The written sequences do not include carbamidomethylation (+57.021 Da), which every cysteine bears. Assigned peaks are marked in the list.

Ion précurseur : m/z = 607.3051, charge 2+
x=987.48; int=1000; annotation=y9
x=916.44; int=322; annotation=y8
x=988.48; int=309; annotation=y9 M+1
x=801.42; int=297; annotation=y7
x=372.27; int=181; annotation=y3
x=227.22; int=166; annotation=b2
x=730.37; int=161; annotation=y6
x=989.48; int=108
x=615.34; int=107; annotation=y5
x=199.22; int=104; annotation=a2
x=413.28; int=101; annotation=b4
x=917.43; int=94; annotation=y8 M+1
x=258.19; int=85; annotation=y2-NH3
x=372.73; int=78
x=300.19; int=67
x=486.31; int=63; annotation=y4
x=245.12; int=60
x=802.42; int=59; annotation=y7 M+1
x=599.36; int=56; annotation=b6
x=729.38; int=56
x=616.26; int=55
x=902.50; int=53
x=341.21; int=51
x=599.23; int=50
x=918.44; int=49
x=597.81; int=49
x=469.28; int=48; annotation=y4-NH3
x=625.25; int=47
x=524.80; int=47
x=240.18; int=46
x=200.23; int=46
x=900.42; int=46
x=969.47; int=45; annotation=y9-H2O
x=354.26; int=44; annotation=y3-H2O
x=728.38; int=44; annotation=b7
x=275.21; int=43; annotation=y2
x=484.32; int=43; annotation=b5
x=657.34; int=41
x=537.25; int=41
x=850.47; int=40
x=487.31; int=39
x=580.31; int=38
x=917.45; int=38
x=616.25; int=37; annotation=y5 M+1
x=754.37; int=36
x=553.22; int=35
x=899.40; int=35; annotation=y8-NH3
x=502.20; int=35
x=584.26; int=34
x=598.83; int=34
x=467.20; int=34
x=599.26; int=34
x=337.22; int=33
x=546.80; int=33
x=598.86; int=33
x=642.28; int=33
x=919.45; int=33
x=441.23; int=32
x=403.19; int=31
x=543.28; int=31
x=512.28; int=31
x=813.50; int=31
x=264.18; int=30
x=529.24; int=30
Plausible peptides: {"IIADADENPQK": "99%"}
Formula: C51H84N14O20
Calculated monoisotopic mass: 1212.5986 Da
Backbone bonds with an ion: 8 of 10
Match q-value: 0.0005
From protein: Dehydrodolichyl diphosphate synthase complex subunit NUS1 (NUS1, Q12063)
Location: 61-71
Taxon: Saccharomyces cerevisiae
Stretches of unproven order: Q10-K11

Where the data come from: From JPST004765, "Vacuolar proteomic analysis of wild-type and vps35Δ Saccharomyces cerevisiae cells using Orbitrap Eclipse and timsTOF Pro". The sample was prepared from Saccharomyces cerevisiae. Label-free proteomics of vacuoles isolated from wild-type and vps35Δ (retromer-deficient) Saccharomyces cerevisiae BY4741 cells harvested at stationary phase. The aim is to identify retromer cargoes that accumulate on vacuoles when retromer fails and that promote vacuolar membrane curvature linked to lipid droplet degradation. Experimental condition: strain: BY4741; material: isolated vacuoles; genotype: vps35 deletion; time: stationary phase. Protease: trypsin. Fragment masses are of low resolution, good to about 0.5 m/z.